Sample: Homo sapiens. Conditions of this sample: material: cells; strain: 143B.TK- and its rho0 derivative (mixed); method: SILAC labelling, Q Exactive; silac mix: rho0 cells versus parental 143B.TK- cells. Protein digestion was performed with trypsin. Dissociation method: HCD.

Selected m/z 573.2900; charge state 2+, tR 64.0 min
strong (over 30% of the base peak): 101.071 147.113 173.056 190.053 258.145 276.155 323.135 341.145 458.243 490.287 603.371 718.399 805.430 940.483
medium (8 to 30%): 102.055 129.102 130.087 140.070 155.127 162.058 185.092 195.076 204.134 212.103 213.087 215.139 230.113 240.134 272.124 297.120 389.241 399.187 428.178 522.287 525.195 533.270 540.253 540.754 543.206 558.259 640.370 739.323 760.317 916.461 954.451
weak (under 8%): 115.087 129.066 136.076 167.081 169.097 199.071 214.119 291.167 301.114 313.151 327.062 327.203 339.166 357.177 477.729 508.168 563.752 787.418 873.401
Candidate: [Gln->pyro-Glu]-QTQSDLTIEK
Conf.: 99%
Other possibilities: none
Formula: C48H80N12O20
Calculated monoisotopic mass: 1144.5612 Da
Mass error: +3.7 ppm
Share of listed intensity explained: 63%
Cleavages seen: 8 of 9
Order not shown by the fragments: Q1-T2
Annotated peaks: 101.071 imm Q, 102.055 imm E, 129.102 y1-H2O+, 130.087 y1-NH3+, 147.113 y1+, 185.092 a2+, 195.076 b2-H2O+, 212.103 internal-TQ-H2O, 213.087 b2+, 215.139 internal-LT, 230.113 internal-TQ, 258.145 y2-H2O+, 276.155 y2+, 313.151 a3+, 323.135 b3-H2O+, 341.145 b3+, 389.241 y3+, 428.178 b4+, 458.243 y8-H2O++, 490.287 y4+, 525.195 b5-H2O+, 543.206 b5+, 603.371 y5+, 718.399 y6+, 739.323 b7-H2O+, 787.418 y7-H2O+, 805.430 y7+, 916.461 y8-NH3+